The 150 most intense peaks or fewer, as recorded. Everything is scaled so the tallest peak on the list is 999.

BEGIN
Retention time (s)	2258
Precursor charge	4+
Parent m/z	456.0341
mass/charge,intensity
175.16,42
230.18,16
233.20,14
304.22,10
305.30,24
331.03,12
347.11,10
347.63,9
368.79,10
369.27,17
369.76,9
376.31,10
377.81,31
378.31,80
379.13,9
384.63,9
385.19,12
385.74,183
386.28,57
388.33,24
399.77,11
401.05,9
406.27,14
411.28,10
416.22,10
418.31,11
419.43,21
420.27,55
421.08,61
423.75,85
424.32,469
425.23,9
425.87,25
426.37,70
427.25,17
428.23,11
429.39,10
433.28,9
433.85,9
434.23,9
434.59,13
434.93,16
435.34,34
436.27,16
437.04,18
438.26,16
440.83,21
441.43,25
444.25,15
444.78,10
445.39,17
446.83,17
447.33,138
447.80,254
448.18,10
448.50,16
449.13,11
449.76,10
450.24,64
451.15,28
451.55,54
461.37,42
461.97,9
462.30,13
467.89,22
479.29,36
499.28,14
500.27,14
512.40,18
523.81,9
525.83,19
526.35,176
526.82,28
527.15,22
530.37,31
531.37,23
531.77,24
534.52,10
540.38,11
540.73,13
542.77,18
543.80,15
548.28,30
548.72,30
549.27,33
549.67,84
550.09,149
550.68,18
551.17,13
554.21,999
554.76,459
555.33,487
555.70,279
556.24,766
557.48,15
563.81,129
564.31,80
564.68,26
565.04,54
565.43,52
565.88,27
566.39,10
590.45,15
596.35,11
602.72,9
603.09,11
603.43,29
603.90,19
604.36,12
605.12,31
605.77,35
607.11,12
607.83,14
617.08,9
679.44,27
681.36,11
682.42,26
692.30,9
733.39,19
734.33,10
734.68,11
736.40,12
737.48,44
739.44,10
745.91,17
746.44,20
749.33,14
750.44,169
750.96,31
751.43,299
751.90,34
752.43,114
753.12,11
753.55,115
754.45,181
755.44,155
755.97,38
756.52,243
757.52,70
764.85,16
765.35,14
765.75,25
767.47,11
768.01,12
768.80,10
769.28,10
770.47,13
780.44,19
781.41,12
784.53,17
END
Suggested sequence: [TMTpro]-K[TMTpro]NAEYK[TMTpro]R
Match confidence: very likely, 90%
Modified residues: a TMTpro tag on the N-terminus, a TMTpro tag on K1 and a TMTpro tag on K6
Elemental formula: C63[13C]21H140N16[15N]6O21
Theoretical neutral mass: 1820.1090 Da
Matched intensity: 6%
Bonds covered: 3 of 6
Protein match: Splicing factor 3A subunit 3 (SF3A3, Q12874)
Residues: 178-184
Neutral mass: 1820.107 Da
Residues the ladder does not order: N2-E4, Y5-K6
Peak assignments: 385.74 is y3++, 526.35 is b4++, 753.55 is y3-NH3, 737.48 is b1, 175.16 is y1

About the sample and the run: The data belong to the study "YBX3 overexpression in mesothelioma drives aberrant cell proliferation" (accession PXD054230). The biological material was derived from Homo sapiens. Conditions of this sample: material: cultured cells; mixed conditions: mesothelioma patient-derived cell lines 7T, 8T, 13T and healthy primary control cells. Cleaved with trypsin. MS2 spectra: CID, acquired on Orbitrap Fusion Lumos. Fragments were measured at unit resolution, so match them within 0.5 m/z.